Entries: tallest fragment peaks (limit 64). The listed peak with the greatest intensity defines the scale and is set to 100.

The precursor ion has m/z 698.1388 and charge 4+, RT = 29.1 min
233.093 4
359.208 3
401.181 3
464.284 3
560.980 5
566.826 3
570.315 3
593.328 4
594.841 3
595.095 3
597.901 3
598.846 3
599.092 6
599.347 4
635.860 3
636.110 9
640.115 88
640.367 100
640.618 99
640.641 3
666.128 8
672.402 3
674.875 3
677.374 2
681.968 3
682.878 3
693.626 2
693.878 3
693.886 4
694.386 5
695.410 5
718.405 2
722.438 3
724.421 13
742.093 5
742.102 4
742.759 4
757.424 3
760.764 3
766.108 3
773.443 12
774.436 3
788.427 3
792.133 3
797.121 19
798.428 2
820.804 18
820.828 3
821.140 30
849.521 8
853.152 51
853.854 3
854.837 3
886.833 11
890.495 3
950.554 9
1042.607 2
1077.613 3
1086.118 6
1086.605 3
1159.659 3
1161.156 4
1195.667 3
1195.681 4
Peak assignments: 464.284 y4, 593.328 y5, 849.521 y7, 950.554 y15^2, 1042.607 y17^2, 695.410 y17^3, 1086.118 y18^2, 724.421 y18^3, 1159.659 y19^2, 773.443 y19^3, 797.121 y20^3, 820.804 y21^3, 853.152 y22^3, 640.115 y22^4, 886.833 y23^3, 233.093 b2, 401.181 b4, 1077.613 y18-17^2, 693.626 p-18^4, 693.878 p-17^4, 640.367 y22^4 M+1, 640.618 y22^4 M+2, 821.140 y21^3 M+1
Top candidate: MTPAAFSALPRWKQQNIKKEKGLF - strong
Calculated monoisotopic mass: 2788.5211 Da; Error: +1.8 ppm; Intensity explained: 77%; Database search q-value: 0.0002; Measured neutral mass: 2788.526 Da; Stretches of unproven order: A8-L9, P10-I17, K21-F24

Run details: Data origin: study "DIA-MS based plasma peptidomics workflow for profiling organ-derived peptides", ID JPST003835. Taxonomy: Mus musculus. The sample: material: kidney; extract: endogenous peptide extract. No protease digestion was performed before the peptides were measured. Tandem mass spectra were obtained on timsTOF HT.